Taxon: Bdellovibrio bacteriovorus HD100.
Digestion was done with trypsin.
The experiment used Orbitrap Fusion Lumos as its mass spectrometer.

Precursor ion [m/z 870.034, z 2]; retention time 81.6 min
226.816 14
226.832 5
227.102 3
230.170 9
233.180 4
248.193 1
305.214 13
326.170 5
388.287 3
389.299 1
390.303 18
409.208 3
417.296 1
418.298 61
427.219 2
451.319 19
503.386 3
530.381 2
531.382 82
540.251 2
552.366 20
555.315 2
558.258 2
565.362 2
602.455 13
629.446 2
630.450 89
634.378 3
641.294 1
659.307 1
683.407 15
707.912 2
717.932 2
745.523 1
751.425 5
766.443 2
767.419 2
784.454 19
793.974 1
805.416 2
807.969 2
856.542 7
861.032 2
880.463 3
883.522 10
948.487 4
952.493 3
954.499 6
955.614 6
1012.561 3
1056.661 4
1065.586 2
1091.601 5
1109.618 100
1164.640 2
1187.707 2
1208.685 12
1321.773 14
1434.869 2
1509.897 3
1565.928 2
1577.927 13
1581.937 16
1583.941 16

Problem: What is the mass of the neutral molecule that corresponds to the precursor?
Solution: It comes to 1738.053 Da, via (m/z − 1.00728) × 2.

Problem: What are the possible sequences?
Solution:
* (+304.21)-ILVPEVTMTK(+304.21), probability 0.99

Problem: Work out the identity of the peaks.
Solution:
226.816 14 ?
226.832 5 ?
227.102 3 int. PE
230.170 9 ?
233.180 4 ?
248.193 1 ?
305.214 13 tag ion
326.170 5 int. VPE
388.287 3 ?
389.299 1 ?
390.303 18 a1
409.208 3 ?
417.296 1 ?
418.298 61 b1
427.219 2 int. PEVT
451.319 19 y1
503.386 3 a2
530.381 2 ?
531.382 82 b2
540.251 2 ?
552.366 20 y2
555.315 2 y7++
558.258 2 int. PEVTM
565.362 2 ?
602.455 13 a3
629.446 2 ?
630.450 89 b3
634.378 3 ?
641.294 1 ?
659.307 1 int. PEVTMT
683.407 15 y3
707.912 2 ?
717.932 2 ?
745.523 1 ?
751.425 5 ?
766.443 2 y4-H2O
767.419 2 ?
784.454 19 y4
793.974 1 ?
805.416 2 ?
807.969 2 ?
856.542 7 b5
861.032 2 precursor-H2O++
880.463 3 ?
883.522 10 y5
948.487 4 ?
952.493 3 ?
954.499 6 ?
955.614 6 b6
1012.561 3 y6
1056.661 4 b7
1065.586 2 ?
1091.601 5 y7-H2O
1109.618 100 y7
1164.640 2 ?
1187.707 2 b8
1208.685 12 y8
1321.773 14 y9
1434.869 2 ?
1509.897 3 ?
1565.928 2 ?
1577.927 13 ?
1581.937 16 ?
1583.941 16 ?

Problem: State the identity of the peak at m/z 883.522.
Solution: Peak at m/z 883.522, assigned y5: the last 5 residues (VTMTK), charge 1+.